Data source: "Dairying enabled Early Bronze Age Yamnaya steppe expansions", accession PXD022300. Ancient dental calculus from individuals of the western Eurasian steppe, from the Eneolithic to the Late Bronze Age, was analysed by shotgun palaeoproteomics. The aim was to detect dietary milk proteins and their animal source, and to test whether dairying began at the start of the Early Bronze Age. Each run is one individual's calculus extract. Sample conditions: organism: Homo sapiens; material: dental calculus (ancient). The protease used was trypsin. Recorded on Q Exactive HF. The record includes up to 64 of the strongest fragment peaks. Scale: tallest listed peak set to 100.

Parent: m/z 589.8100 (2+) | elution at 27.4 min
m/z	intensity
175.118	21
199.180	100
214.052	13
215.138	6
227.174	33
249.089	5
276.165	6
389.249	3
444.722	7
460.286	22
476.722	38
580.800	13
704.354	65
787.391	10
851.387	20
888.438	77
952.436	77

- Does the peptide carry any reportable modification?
  Yes. What should be reported: oxidation on M4.

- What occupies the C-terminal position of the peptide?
  R, that is, arginine.

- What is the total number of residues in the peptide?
  10 residues in total.

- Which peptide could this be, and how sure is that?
  LITM[Oxidation]DEALTR
Confidence in the match: 99%

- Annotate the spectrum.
  175.12 = y1; 276.17 = y2; 389.25 = y3; 460.29 = y4; 704.35 = y6; 851.39 = y7; 952.44 = y8; 476.72 = y8(2+); 227.17 = b2; 787.39 = y7-CH4SO; 888.44 = y8-CH4SO; 444.72 = y8-CH4SO(2+); 199.18 = a2; 580.80 = p-H2O(2+); 215.14 = int. IT; 249.09 = int. TM[Oxidation]

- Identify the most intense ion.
  The ion a2 accounts for m/z 199.180: the first 2 residues (LI), charge 1+, minus CO.

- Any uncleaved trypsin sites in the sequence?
  None present.

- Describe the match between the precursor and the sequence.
  Error +3.5 ppm vs. calculated m/z 589.8079.